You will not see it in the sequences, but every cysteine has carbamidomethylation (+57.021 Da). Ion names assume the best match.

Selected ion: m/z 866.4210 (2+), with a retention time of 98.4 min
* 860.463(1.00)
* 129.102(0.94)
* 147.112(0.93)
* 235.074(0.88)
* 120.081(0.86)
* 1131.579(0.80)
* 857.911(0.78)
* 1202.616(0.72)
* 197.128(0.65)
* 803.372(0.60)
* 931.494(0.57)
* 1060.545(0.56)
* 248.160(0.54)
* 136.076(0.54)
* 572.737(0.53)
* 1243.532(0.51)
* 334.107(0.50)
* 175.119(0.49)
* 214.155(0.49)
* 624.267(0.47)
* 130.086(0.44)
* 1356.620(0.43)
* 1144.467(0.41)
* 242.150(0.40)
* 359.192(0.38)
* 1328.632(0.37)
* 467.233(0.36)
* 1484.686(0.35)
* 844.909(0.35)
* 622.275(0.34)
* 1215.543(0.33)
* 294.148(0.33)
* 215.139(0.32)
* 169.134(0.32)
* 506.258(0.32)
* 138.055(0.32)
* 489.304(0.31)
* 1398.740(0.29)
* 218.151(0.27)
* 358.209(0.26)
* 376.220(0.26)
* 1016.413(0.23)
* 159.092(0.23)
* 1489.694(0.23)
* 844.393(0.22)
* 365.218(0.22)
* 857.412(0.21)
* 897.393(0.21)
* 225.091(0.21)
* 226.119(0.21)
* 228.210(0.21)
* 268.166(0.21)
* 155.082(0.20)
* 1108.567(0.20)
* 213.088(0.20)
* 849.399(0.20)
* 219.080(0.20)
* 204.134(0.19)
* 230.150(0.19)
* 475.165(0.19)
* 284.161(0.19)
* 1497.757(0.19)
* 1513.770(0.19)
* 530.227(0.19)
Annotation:
imm. F	120.081
b2-CH4SO+	155.082
y1+	175.119
b2+	219.080
int. APG	226.119
int. VAA	242.150
int. PVA	268.166
b3+	334.107
b5+	530.227
parent-H2O++	857.412
parent-NH3++	857.911
y8+	860.463
y9+	931.494
y10+	1060.545
y11+	1131.579
y12+	1202.616
y14+	1398.740
y15+	1513.770
Suggested sequence: AM(+15.99)DPVAAEAPGEAFLAR
Confidence: secure, 99%
Modified residues: oxidation on M2
Monoisotopic mass: 1730.8298 Da
Precursor error: -1.3 ppm
Matched intensity: 33%
Cleavages seen: 8 of 16
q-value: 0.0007
Protein match: Serine/threonine-protein kinase 35 (STK35, Q8TDR2)
Protein positions: 172-188
Precursor neutral mass: 1730.827 Da
Order taken from the database: A1-M2, P4-V5, P10-A16

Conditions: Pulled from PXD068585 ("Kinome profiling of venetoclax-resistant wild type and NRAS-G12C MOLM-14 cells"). The material is from Homo sapiens. The sample: strain: MOLM-14; material: cells; genotype: NRAS G12C; extract: multiplexed kinase inhibitor bead enrichment. Proteins were cut into peptides with trypsin. MS2 spectra: HCD, acquired on Q Exactive HF.